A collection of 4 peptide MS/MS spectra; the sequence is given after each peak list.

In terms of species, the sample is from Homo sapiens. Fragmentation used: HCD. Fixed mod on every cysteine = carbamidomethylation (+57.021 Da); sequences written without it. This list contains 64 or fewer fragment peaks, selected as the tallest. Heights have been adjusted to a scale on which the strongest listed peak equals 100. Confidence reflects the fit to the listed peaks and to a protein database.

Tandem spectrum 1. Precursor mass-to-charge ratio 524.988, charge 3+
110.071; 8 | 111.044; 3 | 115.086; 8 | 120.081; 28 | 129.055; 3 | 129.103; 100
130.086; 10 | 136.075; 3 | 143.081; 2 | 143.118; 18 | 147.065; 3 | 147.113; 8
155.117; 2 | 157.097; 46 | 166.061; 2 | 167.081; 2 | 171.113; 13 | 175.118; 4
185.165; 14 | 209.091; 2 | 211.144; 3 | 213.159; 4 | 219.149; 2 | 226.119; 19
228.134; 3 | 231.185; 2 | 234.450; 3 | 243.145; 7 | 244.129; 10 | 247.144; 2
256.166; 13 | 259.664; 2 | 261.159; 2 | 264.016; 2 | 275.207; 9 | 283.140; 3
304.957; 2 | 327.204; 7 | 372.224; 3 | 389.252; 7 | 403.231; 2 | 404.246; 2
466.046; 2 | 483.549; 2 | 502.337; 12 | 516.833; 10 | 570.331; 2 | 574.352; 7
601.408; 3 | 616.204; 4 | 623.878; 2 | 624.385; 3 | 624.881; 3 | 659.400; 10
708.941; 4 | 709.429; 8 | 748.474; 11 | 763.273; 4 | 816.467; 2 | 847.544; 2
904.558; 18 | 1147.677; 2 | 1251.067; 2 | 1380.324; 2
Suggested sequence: (carb)-LVAVDKGVFVLNKK 99%
Backbone bonds with an ion: 13 of 13
Measured neutral mass: 1571.942 Da
Assignments:
147.113 y1
275.207 y2
389.252 y3
502.337 y4
601.408 y5
748.474 y6
847.544 y7
904.558 y8
516.833 y9^2
1147.677 y10
574.352 y10^2
623.878 y11^2
659.400 y12^2
708.941 y13^2
157.097 b1
256.166 b2
327.204 b3
130.086 y1-NH3
372.224 y3-NH3
404.246 b8-H2O^2
129.103 a1
143.118 internal VA-CO
171.113 internal VA
185.165 internal VL-CO
213.159 internal VL
219.149 internal VF-CO
228.134 internal LN
243.145 internal NK
244.129 internal DK
247.144 internal VF
120.081 imm F

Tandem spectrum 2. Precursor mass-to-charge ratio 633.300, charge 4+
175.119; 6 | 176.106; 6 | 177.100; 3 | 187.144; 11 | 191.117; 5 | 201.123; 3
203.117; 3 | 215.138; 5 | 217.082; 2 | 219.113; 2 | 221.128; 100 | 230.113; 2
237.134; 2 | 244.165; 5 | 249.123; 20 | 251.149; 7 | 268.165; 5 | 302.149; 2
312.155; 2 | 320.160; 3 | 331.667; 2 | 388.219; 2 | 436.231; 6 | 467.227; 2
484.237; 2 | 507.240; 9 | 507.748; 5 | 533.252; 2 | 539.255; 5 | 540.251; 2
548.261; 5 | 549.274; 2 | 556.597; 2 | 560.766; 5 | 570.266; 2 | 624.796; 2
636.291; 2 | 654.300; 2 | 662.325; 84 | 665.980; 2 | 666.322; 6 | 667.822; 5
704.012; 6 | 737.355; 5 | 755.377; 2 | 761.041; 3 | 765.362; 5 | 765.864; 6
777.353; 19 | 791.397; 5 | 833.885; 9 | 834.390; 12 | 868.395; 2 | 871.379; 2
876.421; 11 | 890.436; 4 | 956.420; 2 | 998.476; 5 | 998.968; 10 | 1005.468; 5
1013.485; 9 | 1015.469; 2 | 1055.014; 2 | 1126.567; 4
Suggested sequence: TFATLSELHCDKLHVDPENFR as its M+1 isotope 90%
Backbone bonds with an ion: 14 of 20
Measured neutral mass: 2529.171 Da (M+1 peak)
Assignments:
175.119 y1
436.231 y3
662.325 y5
331.667 y5^2
777.353 y6
876.421 y7
1013.485 y8
507.240 y8^2
1126.567 y9
765.362 y12^2
833.885 y13^2
890.436 y14^2
998.476 y16^2
665.980 y16^3
1055.014 y17^2
737.355 y18^3
761.041 y19^3
249.123 b2
320.160 b3
302.149 b3-H2O
221.128 a2
187.144 internal TL-CO
191.117 internal FA-CO
201.123 internal LS
215.138 internal TL
217.082 internal SE
219.113 internal FA
237.134 internal HV
251.149 internal LH
312.155 internal VDP
467.227 internal SELH
765.864 y12^2 M+1
834.390 y13^2 M+1

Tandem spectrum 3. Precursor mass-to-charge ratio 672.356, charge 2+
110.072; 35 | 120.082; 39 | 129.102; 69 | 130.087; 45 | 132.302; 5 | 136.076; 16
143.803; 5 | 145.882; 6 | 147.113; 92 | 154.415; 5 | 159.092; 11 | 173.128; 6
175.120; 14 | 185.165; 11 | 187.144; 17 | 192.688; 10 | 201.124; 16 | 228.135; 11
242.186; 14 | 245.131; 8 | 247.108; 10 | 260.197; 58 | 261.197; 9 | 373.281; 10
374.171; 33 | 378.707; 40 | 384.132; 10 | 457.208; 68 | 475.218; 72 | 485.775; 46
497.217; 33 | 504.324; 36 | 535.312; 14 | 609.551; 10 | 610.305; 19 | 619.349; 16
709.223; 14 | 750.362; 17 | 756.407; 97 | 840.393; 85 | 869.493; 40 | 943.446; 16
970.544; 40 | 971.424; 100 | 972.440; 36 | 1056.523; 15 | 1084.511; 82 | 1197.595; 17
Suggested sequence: (pyro)-QYVTLHDMILK 99%
Backbone bonds with an ion: 9 of 10
Measured neutral mass: 1342.697 Da
Assignments:
147.113 y1
260.197 y2
373.281 y3
504.324 y4
619.349 y5
756.407 y6
378.707 y6^2
869.493 y7
970.544 y8
485.775 y8^2
535.312 y9^2
374.171 b3
475.218 b4
840.393 b7
971.424 b8
1084.511 b9
1197.595 b10
129.102 y1-H2O
130.087 y1-NH3
242.186 y2-H2O
457.208 b4-H2O
247.108 a2
1056.523 a9
173.128 internal VT-CO
201.124 internal VT
245.131 internal MI
384.132 internal HDM
497.217 internal LHDM
110.072 imm H
136.076 imm Y

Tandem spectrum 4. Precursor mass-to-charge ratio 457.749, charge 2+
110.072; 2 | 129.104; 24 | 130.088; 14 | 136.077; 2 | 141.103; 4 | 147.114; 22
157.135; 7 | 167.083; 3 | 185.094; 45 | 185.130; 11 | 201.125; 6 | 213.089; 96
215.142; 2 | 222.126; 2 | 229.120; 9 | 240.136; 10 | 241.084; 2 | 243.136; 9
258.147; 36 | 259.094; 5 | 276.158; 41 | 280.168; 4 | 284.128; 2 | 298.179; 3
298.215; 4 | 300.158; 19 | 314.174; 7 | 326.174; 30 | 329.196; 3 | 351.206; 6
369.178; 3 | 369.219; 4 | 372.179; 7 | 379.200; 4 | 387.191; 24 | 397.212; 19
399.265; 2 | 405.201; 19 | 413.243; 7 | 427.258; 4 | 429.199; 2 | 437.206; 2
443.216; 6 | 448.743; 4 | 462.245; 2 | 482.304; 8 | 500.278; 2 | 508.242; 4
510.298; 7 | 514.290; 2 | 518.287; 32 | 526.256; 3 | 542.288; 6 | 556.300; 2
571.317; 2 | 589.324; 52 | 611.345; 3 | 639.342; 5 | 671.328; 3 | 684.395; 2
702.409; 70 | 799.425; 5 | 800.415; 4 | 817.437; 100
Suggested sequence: PDLALEEK 99%
Backbone bonds with an ion: 7 of 7
Measured neutral mass: 913.483 Da
Assignments:
147.114 y1
276.158 y2
405.201 y3
518.287 y4
589.324 y5
702.409 y6
817.437 y7
213.089 b2
326.174 b3
397.212 b4
510.298 b5
639.342 b6
129.104 y1-H2O
130.088 y1-NH3
258.147 y2-H2O
387.191 y3-H2O
500.278 y4-H2O
571.317 y5-H2O
684.395 y6-H2O
799.425 y7-H2O
800.415 y7-NH3
379.200 b4-H2O
185.094 a2
298.179 a3
369.219 a4
482.304 a5
611.345 a6
448.743 precursor-H2O^2
157.135 internal LA-CO
185.130 internal LA
201.125 internal DL-CO
215.142 internal LE-CO
229.120 internal DL
241.084 internal EE-H2O
243.136 internal LE
259.094 internal EE
298.215 internal LAL
300.158 internal DLA
314.174 internal ALE
372.179 internal LEE
413.243 internal DLAL
427.258 internal LALE
443.216 internal ALEE